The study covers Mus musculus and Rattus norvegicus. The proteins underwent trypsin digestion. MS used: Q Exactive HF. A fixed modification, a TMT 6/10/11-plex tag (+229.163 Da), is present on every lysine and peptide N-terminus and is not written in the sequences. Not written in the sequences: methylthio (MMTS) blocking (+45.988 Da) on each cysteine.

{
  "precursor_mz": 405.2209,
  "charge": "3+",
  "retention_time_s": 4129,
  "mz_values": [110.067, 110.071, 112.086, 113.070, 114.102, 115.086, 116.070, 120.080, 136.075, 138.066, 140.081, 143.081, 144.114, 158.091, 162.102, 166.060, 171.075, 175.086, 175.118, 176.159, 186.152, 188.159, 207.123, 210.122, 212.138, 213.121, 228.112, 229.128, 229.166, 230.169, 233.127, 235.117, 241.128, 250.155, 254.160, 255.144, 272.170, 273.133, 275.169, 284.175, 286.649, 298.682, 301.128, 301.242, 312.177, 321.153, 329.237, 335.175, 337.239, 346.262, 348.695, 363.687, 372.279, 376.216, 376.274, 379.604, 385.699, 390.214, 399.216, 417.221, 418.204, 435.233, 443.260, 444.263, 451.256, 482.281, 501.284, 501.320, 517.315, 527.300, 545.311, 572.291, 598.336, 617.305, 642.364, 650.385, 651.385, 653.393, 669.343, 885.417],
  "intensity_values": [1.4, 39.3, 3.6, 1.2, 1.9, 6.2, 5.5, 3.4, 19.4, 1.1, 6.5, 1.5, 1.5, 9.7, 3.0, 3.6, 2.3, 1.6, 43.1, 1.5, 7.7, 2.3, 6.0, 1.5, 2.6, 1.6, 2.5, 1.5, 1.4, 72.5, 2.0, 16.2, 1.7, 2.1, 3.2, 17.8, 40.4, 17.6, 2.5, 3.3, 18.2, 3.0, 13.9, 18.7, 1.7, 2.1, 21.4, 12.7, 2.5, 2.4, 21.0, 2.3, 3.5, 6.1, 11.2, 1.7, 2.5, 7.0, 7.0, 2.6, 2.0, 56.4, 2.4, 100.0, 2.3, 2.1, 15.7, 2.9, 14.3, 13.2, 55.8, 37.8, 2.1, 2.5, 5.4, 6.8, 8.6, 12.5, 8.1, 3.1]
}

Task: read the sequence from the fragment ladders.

Taking the precursor at m/z 405.2209 with its charge of 3+, we get a neutral mass of 1212.641 Da.

Beginning at water plus a proton (19.018), read the y ions from the C-terminus:
y1 175.118: +156.100 = R
y2 272.170: +97.052 = P
y3 435.233: +163.063 = Y
y4 572.291: +137.058 = H
y5 669.343: +97.052 = P
y7 885.417: +216.074 = perhaps D + T, or E + S (order unknown)
Beyond the last y ion, up to the whole peptide (MH+): 328.23 = V with the terminal +229.16

From a start of one proton (1.007), the b ions read from the N-terminal end:
b1 329.237: +328.230 = V with the terminal +229.16
b2 444.263: +115.026 = D
b3 545.311: +101.048 = T
b4 642.364: +97.053 = P

The peptide matched here is VDTPHYPR; its mass is calculated as 1212.645 Da.

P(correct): 0.99
Assignments: [(110.071, "imm. H"), (112.086, "imm. R-NH3"), (136.075, "imm. Y"), (158.091, "y1-NH3"), (175.118, "y1"), (207.123, "PH-CO internal"), (230.169, "cleaved tag"), (235.117, "PH internal"), (254.160, "y2-H2O"), (255.144, "y2-NH3"), (272.170, "y2"), (273.133, "HY-CO internal"), (286.649, "y4++"), (301.128, "HY internal"), (301.242, "a1"), (329.237, "b1"), (335.175, "y5++"), (385.699, "y6++"), (390.214, "b5++"), (399.216, "p-H2O+++"), (417.221, "y3-H2O"), (418.204, "y3-NH3"), (435.233, "y3"), (444.263, "b2"), (517.315, "a3"), (527.300, "b3-H2O"), (545.311, "b3"), (572.291, "y4"), (642.364, "b4"), (669.343, "y5"), (885.417, "y7")]